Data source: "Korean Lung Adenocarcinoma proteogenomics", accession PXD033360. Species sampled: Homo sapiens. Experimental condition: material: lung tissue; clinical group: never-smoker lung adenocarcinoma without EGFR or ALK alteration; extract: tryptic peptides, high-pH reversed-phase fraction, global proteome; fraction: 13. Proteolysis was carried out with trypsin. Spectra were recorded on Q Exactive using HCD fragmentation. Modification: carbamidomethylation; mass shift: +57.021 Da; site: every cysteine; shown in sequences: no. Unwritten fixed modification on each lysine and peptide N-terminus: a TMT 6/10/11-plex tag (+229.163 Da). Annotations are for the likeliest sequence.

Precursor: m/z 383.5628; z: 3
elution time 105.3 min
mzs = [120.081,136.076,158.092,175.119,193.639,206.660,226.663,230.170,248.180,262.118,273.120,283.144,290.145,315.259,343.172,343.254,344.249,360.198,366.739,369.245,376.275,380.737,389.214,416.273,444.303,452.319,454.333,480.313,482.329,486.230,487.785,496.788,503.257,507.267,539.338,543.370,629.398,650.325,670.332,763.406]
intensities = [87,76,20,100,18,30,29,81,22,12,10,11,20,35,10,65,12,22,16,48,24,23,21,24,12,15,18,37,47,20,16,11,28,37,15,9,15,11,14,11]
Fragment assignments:
175.119  y1 +R
290.145  y2 +D
389.214  y3 +V
503.257  y4 +N
650.325  y5 +F
763.406  y6 +L
193.639  b1++ +R
380.737  b4++ +LFN
487.785  b6++ +VD
158.092  y1-NH3
273.120  y2-NH3
486.230  y4-NH3
482.329  b2-NH3
629.398  b3-NH3
120.081  Imm-F
230.170  tag ion
Proposed sequence: RLFNVDR - very high
Elemental formula: C48[13C]4H86N15[15N]O13; Theoretical neutral mass: 1147.6665 Da; Precursor error: +0.1 ppm; Protein match: Proteasome subunit alpha type-3 (PSMA3, P25788)